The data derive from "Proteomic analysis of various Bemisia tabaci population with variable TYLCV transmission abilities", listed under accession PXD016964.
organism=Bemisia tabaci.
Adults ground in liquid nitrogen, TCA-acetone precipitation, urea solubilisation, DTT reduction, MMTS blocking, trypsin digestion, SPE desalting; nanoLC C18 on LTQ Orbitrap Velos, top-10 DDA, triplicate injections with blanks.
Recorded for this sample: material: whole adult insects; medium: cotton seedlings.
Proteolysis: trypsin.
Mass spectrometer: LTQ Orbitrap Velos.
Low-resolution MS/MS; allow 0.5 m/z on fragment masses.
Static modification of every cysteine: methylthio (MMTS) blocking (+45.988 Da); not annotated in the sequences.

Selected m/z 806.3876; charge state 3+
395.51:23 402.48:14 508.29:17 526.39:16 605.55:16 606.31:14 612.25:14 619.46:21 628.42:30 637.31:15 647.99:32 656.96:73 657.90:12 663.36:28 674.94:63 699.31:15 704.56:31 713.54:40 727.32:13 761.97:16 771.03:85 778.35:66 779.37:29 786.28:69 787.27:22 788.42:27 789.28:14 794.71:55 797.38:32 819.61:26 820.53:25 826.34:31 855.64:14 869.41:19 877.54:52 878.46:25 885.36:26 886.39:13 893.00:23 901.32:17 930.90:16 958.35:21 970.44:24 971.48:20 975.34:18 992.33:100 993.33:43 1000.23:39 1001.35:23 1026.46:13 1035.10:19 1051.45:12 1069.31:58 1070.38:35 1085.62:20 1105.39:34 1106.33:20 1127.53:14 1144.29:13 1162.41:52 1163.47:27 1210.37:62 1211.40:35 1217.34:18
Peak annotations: 663.36 is y5, 778.35 is y6 +D, 992.33 is y8 +DV, 1105.39 is y9 +I, 1162.41 is y10 +G, 674.94 is y11(2+) +W, 788.42 is y14(2+) +GAV, 1000.23 is y18(2+), 970.44 is b10, 1069.31 is b11 +V, 628.42 is b12(2+) +W, 656.96 is b13(2+) +G, 713.54 is b14(2+) +I, 771.03 is b15(2+) +D, 1035.10 is b19(2+), 1085.62 is b20(2+) +T, 975.34 is y8-17, 761.97 is b15-18(2+), 877.54 is y7 or b17(2+), 779.37 is y6 iso1, 993.33 is y8 iso1, 1070.38 is b11 iso1, 1106.33 is y9 iso1, 1163.47 is y10 iso1
Putative peptide: LGTFDGHNGAVWGIDVDWQTTK
Estimated probability: 99%
PTMs: none
Chemical formula: C109H157N29O34
Bonds covered: 12 of 21
Protein: Eukaryotic translation initiation factor 3 subunit I (BEMITA_LOCUS12709, A0A9P0AJI9)
Protein positions: 45-66
Neutral mass: 2416.141 Da
Order not shown by the fragments: L1-F4, D5-N8, G9-A10, W18-Q19, T21-K22